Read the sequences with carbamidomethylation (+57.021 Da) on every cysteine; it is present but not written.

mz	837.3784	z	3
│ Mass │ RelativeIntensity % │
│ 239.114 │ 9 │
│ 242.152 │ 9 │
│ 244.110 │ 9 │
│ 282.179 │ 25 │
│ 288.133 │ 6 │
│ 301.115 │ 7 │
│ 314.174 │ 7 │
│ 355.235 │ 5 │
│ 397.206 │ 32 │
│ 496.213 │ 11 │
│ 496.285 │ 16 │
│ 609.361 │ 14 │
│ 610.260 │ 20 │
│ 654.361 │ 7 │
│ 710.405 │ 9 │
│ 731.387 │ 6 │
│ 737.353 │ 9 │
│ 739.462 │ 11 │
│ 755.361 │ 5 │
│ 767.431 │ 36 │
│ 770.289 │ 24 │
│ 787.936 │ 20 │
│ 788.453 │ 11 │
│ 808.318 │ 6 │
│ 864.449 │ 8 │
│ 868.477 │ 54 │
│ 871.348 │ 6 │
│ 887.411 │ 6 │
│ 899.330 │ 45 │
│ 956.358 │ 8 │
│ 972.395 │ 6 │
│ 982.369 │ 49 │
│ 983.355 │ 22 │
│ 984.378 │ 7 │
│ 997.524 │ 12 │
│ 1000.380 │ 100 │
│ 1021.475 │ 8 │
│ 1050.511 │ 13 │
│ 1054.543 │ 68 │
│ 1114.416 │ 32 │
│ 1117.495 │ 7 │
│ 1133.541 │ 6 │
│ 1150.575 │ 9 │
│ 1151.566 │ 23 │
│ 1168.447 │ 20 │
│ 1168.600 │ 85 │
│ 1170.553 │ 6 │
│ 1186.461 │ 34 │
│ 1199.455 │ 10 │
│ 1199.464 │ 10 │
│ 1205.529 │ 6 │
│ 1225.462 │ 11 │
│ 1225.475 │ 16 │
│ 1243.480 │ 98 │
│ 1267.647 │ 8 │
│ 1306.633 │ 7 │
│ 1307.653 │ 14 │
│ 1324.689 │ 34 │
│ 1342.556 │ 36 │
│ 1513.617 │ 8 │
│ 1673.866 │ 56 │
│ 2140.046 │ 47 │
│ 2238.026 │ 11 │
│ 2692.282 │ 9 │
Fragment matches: y2+ = 282.179; y3+ = 397.206; y5+ = 609.361; y6+ = 710.405; y7+ = 767.431; y8+ = 868.477; y9+ = 997.524; y10+ = 1054.543; y11+ = 1168.600; y12+ = 1267.647; y13+ = 1324.689; b2+ = 239.114; b4+ = 496.213; b5+ = 610.260; b6+ = 770.289; b7+ = 899.330; b8+ = 1000.380; b9+ = 1186.461; b10+ = 1243.480; b11+ = 1342.556; b13+ = 1513.617; y11-H2O+ = 1150.575; y11-NH3+ = 1151.566; y13-NH3+ = 1307.653; b8-H2O+ = 982.369; b8-NH3+ = 983.355; b9-H2O+ = 1168.447; b10-H2O+ = 1225.475; internal WG = 244.110; internal TW = 288.133; internal NGE = 301.115
Leading candidate: HTQENCETWGVNGETGTLVDMK[Label:2H(4)] [almost certain, 99%]
Modifications: a SILAC label on K22; Chemical formula: C103H156[2H]4N30O39S2; Calculated mass: 2509.1151 Da; Precursor error: -0.7 ppm; Intensity explained: 70%; Backbone bonds with an ion: 17 of 21; From protein: T-complex protein 1 subunit gamma (CCT3, P49368); Position in protein: 470-491; Organism: Homo sapiens

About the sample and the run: Organism of origin: Homo sapiens. Proteolysis was carried out with trypsin. The measurements were made on Q Exactive HF-X. Multiply charged fragments may be listed at their singly charged m/z, since the data were charge-deconvoluted.